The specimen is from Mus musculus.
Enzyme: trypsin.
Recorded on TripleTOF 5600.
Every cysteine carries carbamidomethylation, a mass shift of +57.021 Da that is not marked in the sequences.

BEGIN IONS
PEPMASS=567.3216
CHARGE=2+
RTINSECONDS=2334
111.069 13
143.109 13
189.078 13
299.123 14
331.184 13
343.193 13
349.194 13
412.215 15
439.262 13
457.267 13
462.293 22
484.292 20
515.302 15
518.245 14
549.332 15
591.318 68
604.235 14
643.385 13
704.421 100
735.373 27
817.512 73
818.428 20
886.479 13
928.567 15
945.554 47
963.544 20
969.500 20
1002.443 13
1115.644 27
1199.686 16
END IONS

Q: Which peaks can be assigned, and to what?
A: [(462.293, "y4"), (704.421, "y6 +LE"), (817.512, "y7 +L"), (945.554, "y8 +Q"), (886.479, "b8"), (515.302, "y9-NH3++"), (412.215, "b4-H2O"), (457.267, "internal LELT")]

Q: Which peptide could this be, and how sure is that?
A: STQLLELTTK - 0.99

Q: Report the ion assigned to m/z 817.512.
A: m/z 817.512 corresponds to y7, i.e. the last 7 residues (LLELTTK), charge 1+.

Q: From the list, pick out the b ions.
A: b8.

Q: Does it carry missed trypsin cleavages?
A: None.